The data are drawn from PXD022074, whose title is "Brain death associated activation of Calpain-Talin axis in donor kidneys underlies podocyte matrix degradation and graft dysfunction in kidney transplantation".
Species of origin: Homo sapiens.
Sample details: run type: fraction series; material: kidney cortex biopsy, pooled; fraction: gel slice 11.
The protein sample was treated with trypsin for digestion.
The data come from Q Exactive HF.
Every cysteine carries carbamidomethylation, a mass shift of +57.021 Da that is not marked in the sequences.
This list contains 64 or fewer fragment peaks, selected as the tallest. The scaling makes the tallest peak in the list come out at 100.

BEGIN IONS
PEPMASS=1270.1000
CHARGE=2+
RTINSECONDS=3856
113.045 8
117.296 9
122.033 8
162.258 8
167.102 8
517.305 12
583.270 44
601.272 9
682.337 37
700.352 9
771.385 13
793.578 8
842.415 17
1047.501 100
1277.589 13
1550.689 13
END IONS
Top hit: [Acetyl]-LASGETVAAFCLTEPSSGSDAASIR
Estimated confidence: toss-up
Neutral mass: 2538.185 Da
Ions assigned: 517.305 [y5]; 1047.501 [y11]; 1277.589 [y13 +TE]; 1550.689 [y15 +CL]; 601.272 [b6]; 700.352 [b7 +V]; 771.385 [b8 +A]; 842.415 [b9 +A]; 583.270 [b6-H2O]; 682.337 [b7-H2O]